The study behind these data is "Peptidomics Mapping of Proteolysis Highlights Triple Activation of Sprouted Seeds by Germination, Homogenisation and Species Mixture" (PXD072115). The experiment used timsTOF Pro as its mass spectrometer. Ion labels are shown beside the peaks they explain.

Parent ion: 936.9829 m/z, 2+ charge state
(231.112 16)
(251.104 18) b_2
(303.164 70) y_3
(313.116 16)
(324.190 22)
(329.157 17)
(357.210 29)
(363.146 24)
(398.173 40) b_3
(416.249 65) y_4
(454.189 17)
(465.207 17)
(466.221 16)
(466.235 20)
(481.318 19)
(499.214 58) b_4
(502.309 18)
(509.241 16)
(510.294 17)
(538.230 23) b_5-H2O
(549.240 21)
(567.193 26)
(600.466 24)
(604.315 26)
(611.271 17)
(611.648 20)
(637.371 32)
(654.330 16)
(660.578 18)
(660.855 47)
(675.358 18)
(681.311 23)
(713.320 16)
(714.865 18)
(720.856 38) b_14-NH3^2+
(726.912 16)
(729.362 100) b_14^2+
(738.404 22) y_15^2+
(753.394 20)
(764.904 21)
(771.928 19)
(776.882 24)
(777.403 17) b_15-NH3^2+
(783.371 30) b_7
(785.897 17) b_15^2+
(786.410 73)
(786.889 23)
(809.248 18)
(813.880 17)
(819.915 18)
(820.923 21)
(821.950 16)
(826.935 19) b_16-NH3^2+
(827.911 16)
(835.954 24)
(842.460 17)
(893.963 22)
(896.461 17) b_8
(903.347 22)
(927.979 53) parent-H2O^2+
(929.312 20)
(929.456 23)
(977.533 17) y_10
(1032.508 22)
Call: SYFTGQVLHPNGGVIVNA, 55%
Neutral mass: 1871.951 Da